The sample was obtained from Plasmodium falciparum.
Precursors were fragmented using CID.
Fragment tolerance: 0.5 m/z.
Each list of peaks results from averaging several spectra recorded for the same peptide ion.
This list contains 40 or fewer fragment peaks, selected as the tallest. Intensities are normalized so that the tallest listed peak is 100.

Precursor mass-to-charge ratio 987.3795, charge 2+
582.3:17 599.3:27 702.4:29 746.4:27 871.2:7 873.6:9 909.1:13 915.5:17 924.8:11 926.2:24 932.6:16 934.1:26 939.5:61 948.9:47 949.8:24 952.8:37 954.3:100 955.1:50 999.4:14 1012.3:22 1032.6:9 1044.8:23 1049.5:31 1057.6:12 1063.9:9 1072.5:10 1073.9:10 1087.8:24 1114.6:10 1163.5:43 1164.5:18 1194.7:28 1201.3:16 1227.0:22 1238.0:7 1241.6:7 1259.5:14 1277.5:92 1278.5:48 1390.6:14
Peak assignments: y_5 746.4 | y_9 1163.5 | y_9++ 582.3 | y_10 +N 1277.5 | y_11 +I 1390.6 | b_8 926.2 | b_10 +ST 1114.6 | y_10-H2O 1259.5 | b_6-H3PO4 599.3 | b_9-H3PO4 915.5 | y_9 M+1 1164.5 | y_10 M+1 1278.5
Shortlist:
  MGS[Phospho]NNINDSTNYYNMR | highly likely, 90%
Modifications: phosphorylation on S3
Share of listed intensity explained: 34%
Bond coverage: 6 of 15
From protein: MATH and LRR domain-containing protein PFE0570w (PFE0570w, Q8I3Z1)
Location: 8561-8576
Organism: Plasmodium falciparum
Stretches of unproven order: M1-N5, S9-T10, Y12-R16